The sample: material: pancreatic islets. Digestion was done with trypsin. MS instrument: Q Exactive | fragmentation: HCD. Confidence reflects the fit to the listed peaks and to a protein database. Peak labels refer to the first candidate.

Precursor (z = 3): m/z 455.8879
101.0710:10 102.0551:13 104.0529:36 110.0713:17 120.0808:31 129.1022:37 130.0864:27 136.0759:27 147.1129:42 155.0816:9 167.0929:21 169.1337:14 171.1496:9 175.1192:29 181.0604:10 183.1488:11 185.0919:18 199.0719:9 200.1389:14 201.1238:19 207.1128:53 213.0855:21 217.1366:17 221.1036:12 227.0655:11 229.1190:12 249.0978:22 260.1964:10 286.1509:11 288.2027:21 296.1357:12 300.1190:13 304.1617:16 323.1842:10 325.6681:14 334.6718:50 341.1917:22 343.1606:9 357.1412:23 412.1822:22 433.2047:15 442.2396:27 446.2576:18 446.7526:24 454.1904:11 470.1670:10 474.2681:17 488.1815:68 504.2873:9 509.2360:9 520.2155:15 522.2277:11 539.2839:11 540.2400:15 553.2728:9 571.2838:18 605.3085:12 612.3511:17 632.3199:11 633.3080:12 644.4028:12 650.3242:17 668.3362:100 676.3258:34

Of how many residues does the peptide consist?
12 residues.

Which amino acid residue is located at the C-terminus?
Lysine [K].

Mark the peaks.
147.1129 (y1+ +K) | 341.1917 (y2+ +H[+57.0215]) | 442.2396 (y3+ +T) | 571.2838 (y4+ +E) | 668.3362 (y5+ +P) | 334.6718 (y5++) | 488.1815 (b5+) | 129.1022 (y1-H2O+) | 130.0864 (y1-NH3+) | 323.1842 (y2-H2O+) | 553.2728 (y4-H2O+) | 650.3242 (y5-H2O+) | 325.6681 (y5-H2O++) | 470.1670 (b5-H2O+) | 300.1190 (int PDS) | 357.1412 (int PDSG) | 454.1904 (int PDSGP) | 522.2277 (int PETH[+57.0215]) | 102.0551 (Imm-E) | 104.0529 (Imm-M) | 110.0713 (Imm-H)

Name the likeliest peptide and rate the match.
{"MPDSGPLPETH[+57.0215]K": 0.90}